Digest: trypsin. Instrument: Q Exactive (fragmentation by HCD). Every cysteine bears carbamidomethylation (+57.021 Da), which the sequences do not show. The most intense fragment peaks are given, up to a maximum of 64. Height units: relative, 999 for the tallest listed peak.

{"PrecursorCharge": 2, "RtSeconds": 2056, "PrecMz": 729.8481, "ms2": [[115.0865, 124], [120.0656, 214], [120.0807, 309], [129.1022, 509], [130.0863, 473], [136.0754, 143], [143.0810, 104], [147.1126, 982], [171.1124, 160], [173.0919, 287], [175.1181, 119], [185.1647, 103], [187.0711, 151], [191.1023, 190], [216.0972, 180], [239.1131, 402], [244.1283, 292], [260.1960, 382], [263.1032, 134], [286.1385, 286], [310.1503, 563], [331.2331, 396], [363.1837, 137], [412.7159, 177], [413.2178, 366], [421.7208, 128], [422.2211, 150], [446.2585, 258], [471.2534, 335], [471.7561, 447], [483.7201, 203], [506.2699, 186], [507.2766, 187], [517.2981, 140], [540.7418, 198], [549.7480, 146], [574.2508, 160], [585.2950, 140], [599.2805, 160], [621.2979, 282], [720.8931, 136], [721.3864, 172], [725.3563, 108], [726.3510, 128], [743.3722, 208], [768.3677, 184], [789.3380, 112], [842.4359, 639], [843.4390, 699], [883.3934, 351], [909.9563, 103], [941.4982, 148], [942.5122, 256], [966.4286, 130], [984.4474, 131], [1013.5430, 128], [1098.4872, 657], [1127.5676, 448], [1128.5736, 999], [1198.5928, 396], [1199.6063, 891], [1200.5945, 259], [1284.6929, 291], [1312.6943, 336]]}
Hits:
- THAPVDFDTNVAAT	firm
Calculated mass: 1457.6787 Da; Precursor mass error: +2.0 ppm; Explained intensity: 28%; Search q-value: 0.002; Cleavage: one end was not made by the enzyme; Stretches of unproven order: T1-H2, P4-V5
Assigned peaks:
- 1098.4872: b10
- 310.1503: b3
- 239.1131: b2
- 883.3934: b8
- 120.0807: imm(F)
- 244.1283: y3-H2O
- 173.0919: y2-H2O
- 621.2979: b6
- 120.0656: y1
- 483.7201: b9-H2O++
- 540.7418: b10-H2O++
- 191.1023: y2
- 506.2699: b5
- 768.3677: b7
- 574.2508: internal-PVDFD
- 599.2805: b11++
- 549.7480: b10++
- 984.4474: b9
- 966.4286: b9-H2O